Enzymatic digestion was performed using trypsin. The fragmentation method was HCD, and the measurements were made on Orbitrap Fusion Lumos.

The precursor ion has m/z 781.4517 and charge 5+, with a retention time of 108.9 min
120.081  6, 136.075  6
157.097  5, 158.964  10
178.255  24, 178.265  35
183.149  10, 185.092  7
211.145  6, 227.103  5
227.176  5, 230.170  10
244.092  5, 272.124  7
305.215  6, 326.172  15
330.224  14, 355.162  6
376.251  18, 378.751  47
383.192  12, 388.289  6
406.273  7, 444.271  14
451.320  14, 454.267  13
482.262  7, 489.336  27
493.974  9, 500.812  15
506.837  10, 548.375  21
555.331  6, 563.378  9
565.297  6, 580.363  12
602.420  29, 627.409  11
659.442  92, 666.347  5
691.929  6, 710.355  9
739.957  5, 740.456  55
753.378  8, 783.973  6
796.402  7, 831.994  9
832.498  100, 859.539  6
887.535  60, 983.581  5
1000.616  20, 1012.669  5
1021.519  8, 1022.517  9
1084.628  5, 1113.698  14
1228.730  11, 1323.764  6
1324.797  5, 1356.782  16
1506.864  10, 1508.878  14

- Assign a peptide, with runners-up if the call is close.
  (tmtpro)-AILGPMLLDQPLDGVTTSLPSPEQLK(tmtpro)EK(tmtpro)
ID confidence: 99%

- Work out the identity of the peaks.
  451.32: y1
580.36: y2
1012.67: y3
506.84: y3²⁺
563.38: y4²⁺
627.41: y5²⁺
691.93: y6²⁺
740.46: y7²⁺
493.97: y7³⁺
783.97: y8²⁺
832.50: y9²⁺
555.33: y9³⁺
376.25: b1
489.34: b2
602.42: b3
659.44: b4
887.54: b6
1000.62: b7
1113.70: b8
1228.73: b9
1356.78: b10
859.54: a6
157.10: internal GV
183.15: internal PL-CO
185.09: internal PS
211.15: internal PL
227.10: internal PE
227.18: internal IL
244.09: internal DQ
272.12: internal DGV
326.17: internal PLD
355.16: internal PEQ
383.19: internal PLDG
482.26: internal PLDGV
305.22: cleaved tag

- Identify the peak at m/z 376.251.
  That's b1 at m/z 376.251, in other words the first residue (A), charge 1+.

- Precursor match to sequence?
  m/z calculated: 781.4525. Resulting error: -1.0 ppm.

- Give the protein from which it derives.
  1-phosphatidylinositol 4,5-bisphosphate phosphodiesterase delta-1 (Plcd1, Q8R3B1), residues 407 to 434.